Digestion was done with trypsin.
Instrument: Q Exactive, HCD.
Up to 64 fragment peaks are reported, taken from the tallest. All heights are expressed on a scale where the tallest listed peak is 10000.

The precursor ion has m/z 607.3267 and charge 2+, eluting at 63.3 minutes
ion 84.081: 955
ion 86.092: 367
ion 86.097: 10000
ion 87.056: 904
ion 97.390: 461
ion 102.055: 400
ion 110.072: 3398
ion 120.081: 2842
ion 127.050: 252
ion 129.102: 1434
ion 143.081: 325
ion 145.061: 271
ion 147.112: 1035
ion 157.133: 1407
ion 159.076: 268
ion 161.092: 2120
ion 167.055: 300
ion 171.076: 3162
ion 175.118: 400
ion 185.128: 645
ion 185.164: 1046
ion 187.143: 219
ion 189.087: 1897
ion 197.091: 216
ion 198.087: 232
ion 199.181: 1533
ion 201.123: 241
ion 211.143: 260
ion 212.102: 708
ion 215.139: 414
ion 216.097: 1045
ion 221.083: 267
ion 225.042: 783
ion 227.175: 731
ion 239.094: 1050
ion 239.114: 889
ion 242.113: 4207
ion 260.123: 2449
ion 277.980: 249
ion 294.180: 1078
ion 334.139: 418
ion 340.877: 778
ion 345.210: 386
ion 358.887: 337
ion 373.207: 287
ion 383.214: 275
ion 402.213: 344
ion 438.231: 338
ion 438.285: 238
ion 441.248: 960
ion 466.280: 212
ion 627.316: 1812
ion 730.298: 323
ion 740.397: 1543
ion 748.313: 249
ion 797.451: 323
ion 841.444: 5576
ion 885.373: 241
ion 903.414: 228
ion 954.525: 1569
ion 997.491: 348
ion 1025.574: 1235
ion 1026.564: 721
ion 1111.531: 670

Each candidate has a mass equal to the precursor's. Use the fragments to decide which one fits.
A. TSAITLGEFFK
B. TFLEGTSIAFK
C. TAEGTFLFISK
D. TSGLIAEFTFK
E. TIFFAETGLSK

TSAITLGEFFK, labeled A.

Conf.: 99%
Explained peaks:
y1: 147.112
y2: 294.180
y3: 441.248
y5: 627.316
y6: 740.397
y7: 841.444
y8: 954.525
y9: 1025.574
b2: 189.087
b3: 260.123
b4: 373.207
y1-H2O: 129.102
b2-H2O: 171.076
b3-H2O: 242.113
a2: 161.092
a4: 345.210
int AI-CO: 157.133
int SA: 159.076
int AI: 185.128
int IT-CO: 187.143
int IT: 215.139
int GEF: 334.139
immonium K-NH3: 84.081
immonium L/I: 86.097
immonium E: 102.055
immonium F: 120.081